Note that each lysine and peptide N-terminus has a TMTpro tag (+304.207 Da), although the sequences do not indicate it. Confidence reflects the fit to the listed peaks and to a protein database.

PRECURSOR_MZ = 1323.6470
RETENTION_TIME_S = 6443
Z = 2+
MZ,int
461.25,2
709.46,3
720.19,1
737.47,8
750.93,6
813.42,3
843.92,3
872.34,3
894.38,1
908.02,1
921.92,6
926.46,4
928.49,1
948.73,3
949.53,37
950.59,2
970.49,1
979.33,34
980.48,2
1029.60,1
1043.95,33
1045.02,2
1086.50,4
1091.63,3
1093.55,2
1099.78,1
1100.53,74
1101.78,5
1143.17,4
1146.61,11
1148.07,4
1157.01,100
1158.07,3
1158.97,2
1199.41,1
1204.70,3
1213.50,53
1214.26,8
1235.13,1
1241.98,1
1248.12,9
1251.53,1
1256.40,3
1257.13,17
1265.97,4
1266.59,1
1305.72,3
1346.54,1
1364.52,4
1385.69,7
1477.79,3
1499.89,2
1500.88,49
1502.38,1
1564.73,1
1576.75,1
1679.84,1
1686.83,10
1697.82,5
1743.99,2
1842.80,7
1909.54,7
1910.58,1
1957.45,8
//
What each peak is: y10 at 1146.61; y15 at 1697.82; b3 at 737.47; b5 at 949.53; b7 at 1093.55; b9 at 1385.69; b10 at 1500.88; b10 2+ at 750.93; b11 at 1686.83; b11 2+ at 843.92; b13 at 1842.80; b13 2+ at 921.92; b14 2+ at 979.33; b15 2+ at 1043.95; b16 2+ at 1100.53; b17 2+ at 1157.01; b18 2+ at 1213.50; b19 2+ at 1257.13; b19-H2O 2+ at 1248.12; a3 at 709.46; b5 13C at 950.59
Proposed peptides:
* RYLPDGSYEDWGVDELIISD, firm
Modified residues: only the fixed ones
Molecular formula: C113[13C]7H177N25[15N]2O40
Mass error: -1.0 ppm
Bond coverage: 13 of 19
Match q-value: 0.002
Source protein: DNA-directed RNA polymerases I, II, and III subunit RPABC2 (Polr2f, P61219)
Order not shown by the fragments: R1-L3, P4-D5, G6-S7, Y8-E9, G12-V13

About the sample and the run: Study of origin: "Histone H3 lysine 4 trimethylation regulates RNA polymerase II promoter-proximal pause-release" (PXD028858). The sample material stems from Mus musculus. Digest: trypsin. The peptide ions were fragmented by CID; the mass spectrometer was Orbitrap Fusion Lumos. Low-resolution MS/MS; allow 0.5 m/z on fragment masses.